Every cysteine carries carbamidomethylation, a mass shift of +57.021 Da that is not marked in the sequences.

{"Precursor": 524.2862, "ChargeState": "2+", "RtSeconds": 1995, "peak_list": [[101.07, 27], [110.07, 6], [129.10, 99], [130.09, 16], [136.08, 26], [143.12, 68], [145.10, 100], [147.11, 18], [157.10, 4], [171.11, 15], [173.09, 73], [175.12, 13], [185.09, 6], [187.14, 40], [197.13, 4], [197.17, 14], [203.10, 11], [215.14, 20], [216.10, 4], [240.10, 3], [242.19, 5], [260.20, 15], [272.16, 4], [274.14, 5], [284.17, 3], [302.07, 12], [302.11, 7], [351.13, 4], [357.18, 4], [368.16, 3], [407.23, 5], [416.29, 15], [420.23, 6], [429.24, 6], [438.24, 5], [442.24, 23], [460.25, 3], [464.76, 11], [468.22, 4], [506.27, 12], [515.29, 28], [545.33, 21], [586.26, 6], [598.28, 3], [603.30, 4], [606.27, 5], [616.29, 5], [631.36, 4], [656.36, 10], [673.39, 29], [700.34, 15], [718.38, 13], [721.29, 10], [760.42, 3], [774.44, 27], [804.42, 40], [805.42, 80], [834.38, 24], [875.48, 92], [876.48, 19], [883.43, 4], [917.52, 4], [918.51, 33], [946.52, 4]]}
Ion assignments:
y1: 147.11
y2: 260.20
y4: 416.29
y5: 545.33
y6: 673.39
y7: 774.44
y8: 875.48
y8^2: 438.24
y9: 946.52
b2: 173.09
b3: 274.14
y1-18: 129.10
y1-17: 130.09
y2-18: 242.19
y6-17: 656.36
y8-18^2: 429.24
y9-18^2: 464.76
b4-18: 357.18
a2: 145.10
p-18^2: 515.29
imm. Q: 101.07
Peptide matches:
1. TATTQEGVLK (99%)
Mods: none; Calculated mass: 1046.5608 Da; Error: -2.8 ppm; Neutral mass: 1046.558 Da

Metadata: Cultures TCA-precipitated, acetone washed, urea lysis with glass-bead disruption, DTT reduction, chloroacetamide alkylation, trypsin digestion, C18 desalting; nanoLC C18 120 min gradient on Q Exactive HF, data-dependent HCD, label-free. The sample: organism: Liquorilactobacillus hordei; strain: TMW 1.1822; material: whole culture cells; treatment: none (single culture); time: 10 hour; medium: water kefir medium. Proteins were digested with trypsin. Instrument used: Q Exactive HF. Fragmentation used: HCD.